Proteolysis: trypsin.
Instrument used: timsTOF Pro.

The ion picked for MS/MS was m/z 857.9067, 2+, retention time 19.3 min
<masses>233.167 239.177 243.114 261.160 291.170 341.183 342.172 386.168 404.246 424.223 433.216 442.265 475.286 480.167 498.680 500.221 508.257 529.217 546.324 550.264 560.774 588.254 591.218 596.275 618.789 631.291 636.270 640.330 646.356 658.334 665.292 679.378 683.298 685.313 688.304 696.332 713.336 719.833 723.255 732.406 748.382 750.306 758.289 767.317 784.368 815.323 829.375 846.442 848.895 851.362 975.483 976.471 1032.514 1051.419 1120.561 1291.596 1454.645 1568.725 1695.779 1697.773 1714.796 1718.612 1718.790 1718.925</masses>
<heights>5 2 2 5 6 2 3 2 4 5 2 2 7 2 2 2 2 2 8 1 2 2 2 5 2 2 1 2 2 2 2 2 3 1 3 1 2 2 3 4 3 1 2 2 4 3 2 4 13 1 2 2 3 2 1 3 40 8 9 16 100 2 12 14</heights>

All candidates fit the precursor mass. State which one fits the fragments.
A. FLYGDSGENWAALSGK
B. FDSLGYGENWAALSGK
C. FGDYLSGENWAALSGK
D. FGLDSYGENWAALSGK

It is A, FLYGDSGENWAALSGK. Ion matches (b and y): 16 for A, 11 for B, 12 for C and 12 for D.

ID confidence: almost certain
Assigned peaks:
233.167: a2
261.160: b2
291.170: y3
404.246: y4
424.223: b3
475.286: y5
546.324: y6
596.275: b5
665.292: b6-H2O
683.298: b6
732.406: y7
784.368: y15++
846.442: y8
848.895: p-H2O++
851.362: b8-H2O
975.483: y9
1032.514: y10
1291.596: y13
1454.645: y14
1568.725: b15
1714.796: p